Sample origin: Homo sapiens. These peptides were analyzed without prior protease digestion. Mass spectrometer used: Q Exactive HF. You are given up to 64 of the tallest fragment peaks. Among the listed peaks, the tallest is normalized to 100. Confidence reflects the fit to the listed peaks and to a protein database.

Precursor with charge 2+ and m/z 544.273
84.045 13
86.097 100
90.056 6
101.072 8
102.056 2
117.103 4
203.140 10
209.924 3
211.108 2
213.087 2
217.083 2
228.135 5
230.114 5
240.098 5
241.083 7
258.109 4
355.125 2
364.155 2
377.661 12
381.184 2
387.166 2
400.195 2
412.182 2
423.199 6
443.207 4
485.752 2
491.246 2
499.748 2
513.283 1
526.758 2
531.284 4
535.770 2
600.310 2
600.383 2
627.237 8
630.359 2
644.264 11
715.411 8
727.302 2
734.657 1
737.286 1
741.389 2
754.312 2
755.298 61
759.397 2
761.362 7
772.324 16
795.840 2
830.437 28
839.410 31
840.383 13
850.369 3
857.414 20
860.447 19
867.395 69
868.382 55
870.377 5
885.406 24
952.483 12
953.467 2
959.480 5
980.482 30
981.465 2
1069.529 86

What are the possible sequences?
QEDDRQLIA (confidence 99%)

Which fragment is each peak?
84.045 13 imm E-H2O
86.097 100 imm L/I
90.056 6 y1+
101.072 8 a1+
102.056 2 imm E
117.103 4 ?
203.140 10 y2+
209.924 3 ?
211.108 2 ?
213.087 2 ?
217.083 2 ?
228.135 5 ?
230.114 5 a2+
240.098 5 b2-H2O+
241.083 7 b2-NH3+
258.109 4 b2+
355.125 2 b3-H2O+
364.155 2 ?
377.661 12 b6-H2O++
381.184 2 ?
387.166 2 ?
400.195 2 internal-DRQ
412.182 2 ?
423.199 6 ?
443.207 4 b7++
485.752 2 ?
491.246 2 ?
499.748 2 b8++
513.283 1 ?
526.758 2 ?
531.284 4 ?
535.770 2 ?
600.310 2 ?
600.383 2 y5+
627.237 8 b5-NH3+
630.359 2 ?
644.264 11 b5+
715.411 8 y6+
727.302 2 ?
734.657 1 ?
737.286 1 ?
741.389 2 ?
754.312 2 b6-H2O+
755.298 61 b6-NH3+
759.397 2 ?
761.362 7 ?
772.324 16 b6+
795.840 2 ?
830.437 28 y7+
839.410 31 ?
840.383 13 ?
850.369 3 ?
857.414 20 a7+
860.447 19 ?
867.395 69 b7-H2O+
868.382 55 b7-NH3+
870.377 5 ?
885.406 24 b7+
952.483 12 ?
953.467 2 ?
959.480 5 y8+
980.482 30 b8-H2O+
981.465 2 b8-NH3+
1069.529 86 ?

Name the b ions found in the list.
b2, b5, b6, b7 and b8.

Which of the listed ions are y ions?
y1, y2, y5, y6, y7 and y8.